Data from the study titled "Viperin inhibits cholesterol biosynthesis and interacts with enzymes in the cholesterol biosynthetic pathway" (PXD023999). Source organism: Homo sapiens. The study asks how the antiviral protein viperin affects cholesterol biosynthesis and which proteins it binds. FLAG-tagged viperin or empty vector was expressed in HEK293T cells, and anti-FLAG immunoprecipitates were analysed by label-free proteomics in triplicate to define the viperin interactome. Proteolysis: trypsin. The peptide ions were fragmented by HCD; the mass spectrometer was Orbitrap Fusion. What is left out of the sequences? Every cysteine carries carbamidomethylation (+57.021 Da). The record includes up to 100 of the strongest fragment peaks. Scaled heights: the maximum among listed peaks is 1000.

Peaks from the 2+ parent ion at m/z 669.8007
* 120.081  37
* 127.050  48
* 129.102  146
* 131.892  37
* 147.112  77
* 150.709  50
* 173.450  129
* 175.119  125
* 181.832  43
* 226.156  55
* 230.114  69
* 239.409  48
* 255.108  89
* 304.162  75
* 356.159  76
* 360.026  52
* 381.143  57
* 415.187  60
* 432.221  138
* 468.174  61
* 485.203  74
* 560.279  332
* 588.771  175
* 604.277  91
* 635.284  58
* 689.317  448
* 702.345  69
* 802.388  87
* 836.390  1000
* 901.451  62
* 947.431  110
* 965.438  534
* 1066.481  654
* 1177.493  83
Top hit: GSQTEFEQQER
Certainty: almost certain, 99%
Mods: none; Calculated mass: 1337.5848 Da; Error: +1.5 ppm; Cleavages seen: 8 of 10; Precursor neutral mass: 1337.587 Da
Assigned peaks: y6 (836.39), y8 (1066.48), y7 (965.44), y5 (689.32), y4 (560.28), y9-H2O++ (588.77), y3 (432.22), y1 (175.12), y7-H2O (947.43), b3-H2O (255.11), b4-H2O (356.16), y2 (304.16), b5-H2O (485.20), internal-QT (230.11), b2-H2O (127.05), immonium F (120.08)